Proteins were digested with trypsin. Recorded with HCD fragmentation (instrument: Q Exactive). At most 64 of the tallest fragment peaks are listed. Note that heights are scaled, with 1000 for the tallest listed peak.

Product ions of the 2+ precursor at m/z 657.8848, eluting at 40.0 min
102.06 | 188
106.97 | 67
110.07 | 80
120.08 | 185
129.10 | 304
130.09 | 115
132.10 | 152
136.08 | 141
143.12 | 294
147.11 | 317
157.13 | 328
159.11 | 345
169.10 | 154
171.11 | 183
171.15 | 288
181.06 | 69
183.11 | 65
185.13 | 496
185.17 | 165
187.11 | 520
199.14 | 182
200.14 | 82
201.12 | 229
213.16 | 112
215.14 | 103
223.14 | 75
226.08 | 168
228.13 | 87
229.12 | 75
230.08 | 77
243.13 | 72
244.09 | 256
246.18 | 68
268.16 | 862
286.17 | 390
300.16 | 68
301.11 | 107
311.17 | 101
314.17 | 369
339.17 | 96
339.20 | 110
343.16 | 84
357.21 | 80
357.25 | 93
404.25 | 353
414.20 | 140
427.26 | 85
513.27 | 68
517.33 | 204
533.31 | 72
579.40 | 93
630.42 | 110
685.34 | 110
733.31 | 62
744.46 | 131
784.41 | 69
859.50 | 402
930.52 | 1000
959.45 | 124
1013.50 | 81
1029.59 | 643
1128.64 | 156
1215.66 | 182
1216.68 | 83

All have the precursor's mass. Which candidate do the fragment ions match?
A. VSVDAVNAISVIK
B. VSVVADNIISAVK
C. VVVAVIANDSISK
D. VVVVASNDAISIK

Answer: B (VSVVADNIISAVK). Ion types: b and y; matched: 8 for A, 13 for B, 2 for C and 3 for D.

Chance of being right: 0.99
Assigned peaks: 147.11 y1 +K; 246.18 y2 +V; 404.25 y4 +SA; 517.33 y5 +I; 630.42 y6 +I; 744.46 y7 +N; 859.50 y8 +D; 930.52 y9 +A; 1029.59 y10 +V; 1128.64 y11 +V; 187.11 b2 +VS; 286.17 b3 +V; 685.34 b7; 129.10 y1-H2O; 130.09 y1-NH3; 169.10 b2-H2O; 268.16 b3-H2O; 159.11 a2; 143.12 internal VA-CO; 171.11 internal VA; 171.15 internal VV-CO; 183.11 internal IS-H2O; 199.14 internal VV; 200.14 internal NI-CO; 201.12 internal IS; 228.13 internal NI; 230.08 internal DN; 301.11 internal ADN; 343.16 internal DNI; 357.21 internal SVVA; 414.20 internal ADNI